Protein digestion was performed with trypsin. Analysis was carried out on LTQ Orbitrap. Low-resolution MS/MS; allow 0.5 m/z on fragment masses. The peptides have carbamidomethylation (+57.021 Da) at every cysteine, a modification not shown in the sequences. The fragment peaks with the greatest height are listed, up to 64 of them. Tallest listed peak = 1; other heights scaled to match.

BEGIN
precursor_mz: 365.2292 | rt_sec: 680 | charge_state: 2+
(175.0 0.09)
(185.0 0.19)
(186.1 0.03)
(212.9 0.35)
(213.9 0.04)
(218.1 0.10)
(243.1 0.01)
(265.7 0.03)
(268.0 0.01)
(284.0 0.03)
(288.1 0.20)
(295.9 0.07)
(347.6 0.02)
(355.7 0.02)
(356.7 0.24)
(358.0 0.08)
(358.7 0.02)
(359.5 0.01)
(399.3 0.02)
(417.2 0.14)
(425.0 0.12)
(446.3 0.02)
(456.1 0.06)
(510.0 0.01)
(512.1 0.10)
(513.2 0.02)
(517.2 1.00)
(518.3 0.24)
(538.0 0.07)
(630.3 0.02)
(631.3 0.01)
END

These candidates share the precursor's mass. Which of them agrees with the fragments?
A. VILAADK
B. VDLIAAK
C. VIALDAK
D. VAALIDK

(C)

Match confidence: 85%
Annotation:
185.0 a2
212.9 b2
218.1 y2
284.0 b3
446.3 y4
512.1 b5
513.2 b5 M+1
517.2 y5
518.3 y5 M+1